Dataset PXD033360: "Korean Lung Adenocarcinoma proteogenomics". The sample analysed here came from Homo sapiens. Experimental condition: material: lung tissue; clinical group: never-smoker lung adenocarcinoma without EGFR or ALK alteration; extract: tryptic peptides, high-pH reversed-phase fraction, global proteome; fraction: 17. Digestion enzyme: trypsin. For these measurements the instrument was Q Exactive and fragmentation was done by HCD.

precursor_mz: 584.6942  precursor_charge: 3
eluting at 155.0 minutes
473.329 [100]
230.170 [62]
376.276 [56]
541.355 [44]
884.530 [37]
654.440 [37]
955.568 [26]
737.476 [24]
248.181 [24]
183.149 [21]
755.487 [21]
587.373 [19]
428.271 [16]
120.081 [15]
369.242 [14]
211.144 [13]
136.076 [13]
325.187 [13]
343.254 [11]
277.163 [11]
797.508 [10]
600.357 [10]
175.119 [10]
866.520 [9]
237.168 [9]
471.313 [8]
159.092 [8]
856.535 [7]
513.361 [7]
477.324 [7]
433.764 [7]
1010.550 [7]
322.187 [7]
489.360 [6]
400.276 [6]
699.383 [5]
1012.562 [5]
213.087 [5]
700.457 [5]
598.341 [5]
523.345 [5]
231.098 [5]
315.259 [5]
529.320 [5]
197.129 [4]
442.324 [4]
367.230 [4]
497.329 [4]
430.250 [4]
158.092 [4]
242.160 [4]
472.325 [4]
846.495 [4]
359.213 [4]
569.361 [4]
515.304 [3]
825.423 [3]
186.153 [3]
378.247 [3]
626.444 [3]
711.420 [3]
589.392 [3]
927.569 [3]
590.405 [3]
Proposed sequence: [TMT6plex]-PTLLTEAPLNPK[TMT6plex]
Estimated confidence: almost certain
Runners-up: none close
Monoisotopic mass: 1751.0599 Da
Precursor error: +0.5 ppm
Share of listed intensity explained: 70%
Backbone bonds with an ion: 10 of 11
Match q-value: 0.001
Precursor neutral mass: 1751.061 Da
Specificity: one end was not made by the enzyme
Fragment assignments:
ion	m/z
y1 +K[TMT6plex]	376.276
y2 +P	473.329
y2^2+	237.168
y3 +N	587.373
y4 +L	700.457
y5 +P	797.508
b2 +[TMT6plex]-PT	428.271
b3 +L	541.355
b4 +L	654.440
b5 +T	755.487
b6 +E	884.530
b7 +A	955.568
y3-18	569.361
b3-18	523.345
b5-18	737.476
b6-18	866.520
a2	400.276
a3	513.361
a4	626.444
a6	856.535
a7	927.569
PL-28 internal	183.149
PL internal	211.144
TE-18 internal	213.087
TE internal	231.098
PLN internal	325.187
whole tag	230.170